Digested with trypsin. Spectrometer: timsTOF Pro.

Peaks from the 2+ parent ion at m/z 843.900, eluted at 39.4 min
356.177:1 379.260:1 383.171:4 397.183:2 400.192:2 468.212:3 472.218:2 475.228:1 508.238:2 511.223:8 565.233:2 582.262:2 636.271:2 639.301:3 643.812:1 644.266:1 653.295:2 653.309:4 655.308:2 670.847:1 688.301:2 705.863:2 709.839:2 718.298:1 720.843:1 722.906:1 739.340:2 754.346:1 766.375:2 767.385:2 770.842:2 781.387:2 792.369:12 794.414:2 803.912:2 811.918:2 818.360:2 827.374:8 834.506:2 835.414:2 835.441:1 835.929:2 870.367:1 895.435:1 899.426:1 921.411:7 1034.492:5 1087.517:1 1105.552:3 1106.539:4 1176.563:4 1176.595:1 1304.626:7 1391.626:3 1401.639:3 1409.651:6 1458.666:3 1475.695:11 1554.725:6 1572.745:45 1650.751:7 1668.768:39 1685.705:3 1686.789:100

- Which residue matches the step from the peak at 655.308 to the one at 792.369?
  Spacing 137.061 -> histidine (H), residue mass 137.059.

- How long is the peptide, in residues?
  Number of residues: 15.

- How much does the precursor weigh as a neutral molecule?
  The neutral mass is 1685.785 Da, from (m/z − 1.00728) × 2.

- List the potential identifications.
  NPGNQAALEHFETMK
Confidence: almost certain

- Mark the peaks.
  383.171: b4
397.183: PGNQ internal
508.238: y4
511.223: b5
565.233: b6-NH3
582.262: b6
636.271: b7-NH3
643.812: y11-H2O 2+
653.295: b7
655.308: y5
709.839: y12 2+
766.375: b8
770.842: b14 2+
792.369: y6
895.435: b9
921.411: y7
1034.492: y8
1087.517: y9-H2O
1105.552: y9
1176.563: y10
1304.626: y11
1391.626: b13-H2O
1401.639: y12-NH3
1409.651: b13
1458.666: y13-NH3
1475.695: y13
1554.725: y14-H2O
1572.745: y14
1686.789: precursor

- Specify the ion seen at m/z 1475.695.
  The signal at m/z 1475.695 is annotated y13: the last 13 residues (GNQAALEHFETMK), charge 1+.